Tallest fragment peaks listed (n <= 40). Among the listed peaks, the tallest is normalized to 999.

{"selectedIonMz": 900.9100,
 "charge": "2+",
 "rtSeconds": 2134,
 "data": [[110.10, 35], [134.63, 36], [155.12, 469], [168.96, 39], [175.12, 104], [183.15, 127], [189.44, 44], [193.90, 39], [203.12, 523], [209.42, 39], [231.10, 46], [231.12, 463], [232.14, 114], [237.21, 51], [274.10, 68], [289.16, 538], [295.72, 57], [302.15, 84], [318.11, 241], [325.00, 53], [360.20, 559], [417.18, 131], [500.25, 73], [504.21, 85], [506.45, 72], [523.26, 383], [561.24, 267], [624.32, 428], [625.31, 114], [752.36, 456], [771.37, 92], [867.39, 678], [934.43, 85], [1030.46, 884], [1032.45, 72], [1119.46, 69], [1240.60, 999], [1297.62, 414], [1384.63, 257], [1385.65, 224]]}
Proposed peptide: VMADSGPIYDQTYAGGR
ID confidence: 0.99
Close rivals: none
Calculated monoisotopic mass: 1799.8148 Da
Error: -5.2 ppm
Matched intensity: 83%
Bond coverage: 14 of 16
From protein: Thrombospondin-2 (THBS2, P35442)
Protein's organism: Homo sapiens
Peaks accounted for: 175.12 [y1], 232.14 [y2], 289.16 [y3], 360.20 [y4], 523.26 [y5], 624.32 [y6], 752.36 [y7], 867.39 [y8], 1030.46 [y9], 1240.60 [y11], 1297.62 [y12], 1384.63 [y13], 231.12 [b2], 302.15 [b3], 417.18 [b4], 504.21 [b5], 561.24 [b6], 771.37 [b8], 934.43 [b9], 203.12 [a2], 274.10 [internal-ADS], 318.11 [internal-MAD]

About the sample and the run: Species: Homo sapiens. MS2 fragmentation method: HCD.